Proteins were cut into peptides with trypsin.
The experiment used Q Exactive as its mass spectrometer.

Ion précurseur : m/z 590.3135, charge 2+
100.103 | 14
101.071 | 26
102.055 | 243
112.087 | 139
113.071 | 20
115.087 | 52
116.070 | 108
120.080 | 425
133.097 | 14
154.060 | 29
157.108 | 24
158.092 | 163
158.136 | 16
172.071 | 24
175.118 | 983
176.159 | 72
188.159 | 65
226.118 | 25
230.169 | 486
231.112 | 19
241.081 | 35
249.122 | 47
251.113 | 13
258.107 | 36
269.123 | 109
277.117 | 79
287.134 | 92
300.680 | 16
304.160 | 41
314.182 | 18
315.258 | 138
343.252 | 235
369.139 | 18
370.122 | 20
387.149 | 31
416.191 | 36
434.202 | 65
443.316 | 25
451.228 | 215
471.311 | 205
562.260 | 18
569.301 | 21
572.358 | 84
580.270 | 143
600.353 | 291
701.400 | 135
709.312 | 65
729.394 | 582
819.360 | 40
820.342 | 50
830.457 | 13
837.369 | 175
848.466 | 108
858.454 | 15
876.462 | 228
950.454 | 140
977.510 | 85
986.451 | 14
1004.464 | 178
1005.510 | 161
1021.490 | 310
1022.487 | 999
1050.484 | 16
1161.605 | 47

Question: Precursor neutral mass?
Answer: 1178.612 Da, which is the difference m/z − 1.00728 multiplied by 2.

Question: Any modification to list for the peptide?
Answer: Yes. To be listed: a TMT 6/10/11-plex tag on the N-terminus.

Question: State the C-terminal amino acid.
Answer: It is arginine (R).

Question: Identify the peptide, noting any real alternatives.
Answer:
1) (tmt)-LQEEFER: very high, 99%

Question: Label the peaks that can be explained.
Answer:
175.12  y1
304.16  y2
451.23  y3
580.27  y4
709.31  y5
837.37  y6
343.25  b1
471.31  b2
600.35  b3
729.39  b4
876.46  b5
1005.51  b6
157.11  y1-18
158.09  y1-17
287.13  y2-17
434.20  y3-17
562.26  y4-18
819.36  y6-18
820.34  y6-17
858.45  b5-18
315.26  a1
443.32  a2
572.36  a3
701.40  a4
848.47  a5
977.51  a6
249.12  internal-EF-28
258.11  internal-QE
277.12  internal-EF
369.14  internal-QEE-18
387.15  internal-QEE
101.07  imm Q
102.06  imm E
112.09  imm R-17
120.08  imm F
230.17  cleaved tag

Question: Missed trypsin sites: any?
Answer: No.

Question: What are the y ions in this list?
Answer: y1, y2, y3, y4, y5 and y6.

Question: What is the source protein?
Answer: FERM domain-containing protein (NEMVEDRAFT_v1g247943, A7SXF9), residues 398 to 404; it is shared, with other genes numbering 1.